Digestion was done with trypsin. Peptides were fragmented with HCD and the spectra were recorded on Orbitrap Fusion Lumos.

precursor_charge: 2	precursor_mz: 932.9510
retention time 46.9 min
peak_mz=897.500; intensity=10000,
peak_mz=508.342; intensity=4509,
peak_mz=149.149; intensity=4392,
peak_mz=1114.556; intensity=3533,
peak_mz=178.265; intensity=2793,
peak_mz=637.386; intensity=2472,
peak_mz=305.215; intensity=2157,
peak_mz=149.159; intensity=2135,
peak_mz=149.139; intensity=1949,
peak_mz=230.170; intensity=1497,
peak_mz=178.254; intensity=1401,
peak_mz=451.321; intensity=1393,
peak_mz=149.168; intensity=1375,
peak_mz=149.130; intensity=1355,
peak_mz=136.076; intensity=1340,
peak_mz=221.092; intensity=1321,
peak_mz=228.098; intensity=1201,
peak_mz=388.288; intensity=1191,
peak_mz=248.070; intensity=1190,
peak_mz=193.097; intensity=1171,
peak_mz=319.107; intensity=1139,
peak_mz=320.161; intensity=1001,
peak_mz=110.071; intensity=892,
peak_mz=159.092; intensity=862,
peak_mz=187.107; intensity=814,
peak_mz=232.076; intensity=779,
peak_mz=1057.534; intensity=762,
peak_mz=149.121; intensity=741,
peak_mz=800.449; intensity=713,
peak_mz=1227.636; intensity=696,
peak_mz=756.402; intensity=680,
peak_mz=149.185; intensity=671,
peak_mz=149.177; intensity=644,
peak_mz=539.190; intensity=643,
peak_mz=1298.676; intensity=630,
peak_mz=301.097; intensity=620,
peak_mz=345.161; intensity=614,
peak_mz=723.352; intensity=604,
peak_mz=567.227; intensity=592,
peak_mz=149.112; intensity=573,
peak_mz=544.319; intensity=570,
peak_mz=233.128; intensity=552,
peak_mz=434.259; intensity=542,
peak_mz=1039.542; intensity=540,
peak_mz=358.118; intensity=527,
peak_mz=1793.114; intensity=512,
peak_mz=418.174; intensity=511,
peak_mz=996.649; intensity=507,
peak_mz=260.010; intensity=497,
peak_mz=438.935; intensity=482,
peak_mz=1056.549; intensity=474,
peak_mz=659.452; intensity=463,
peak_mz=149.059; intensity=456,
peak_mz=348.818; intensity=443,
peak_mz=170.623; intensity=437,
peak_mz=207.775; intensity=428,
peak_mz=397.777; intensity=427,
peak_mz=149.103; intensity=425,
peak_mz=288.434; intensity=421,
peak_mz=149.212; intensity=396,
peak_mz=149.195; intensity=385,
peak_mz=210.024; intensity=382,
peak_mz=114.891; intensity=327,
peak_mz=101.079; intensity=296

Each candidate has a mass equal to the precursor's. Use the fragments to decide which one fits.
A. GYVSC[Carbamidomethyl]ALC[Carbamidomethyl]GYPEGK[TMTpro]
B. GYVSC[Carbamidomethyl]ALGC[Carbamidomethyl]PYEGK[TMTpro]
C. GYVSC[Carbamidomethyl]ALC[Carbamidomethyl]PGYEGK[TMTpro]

B, which is GYVSC[Carbamidomethyl]ALGC[Carbamidomethyl]PYEGK[TMTpro]. Compare the matched b and y ions: 10 for A, 12 for B and 10 for C.

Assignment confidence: 99%
Peak labels: 136.076 = imm. Y, 187.107 = int VS, 193.097 = a2, 221.092 = b2, 232.076 = int C[Carbamidomethyl]A, 248.070 = int SC[Carbamidomethyl], 301.097 = int SC[Carbamidomethyl]A-H2O, 305.215 = cleaved tag, 319.107 = int SC[Carbamidomethyl]A, 320.161 = b3, 345.161 = int C[Carbamidomethyl]AL, 418.174 = int VSC[Carbamidomethyl]A, 451.321 = y1, 508.342 = y2, 567.227 = b5, 637.386 = y3, 800.449 = y4, 897.500 = y5, 1057.534 = y6, 1114.556 = y7, 1227.636 = y8, 1298.676 = y9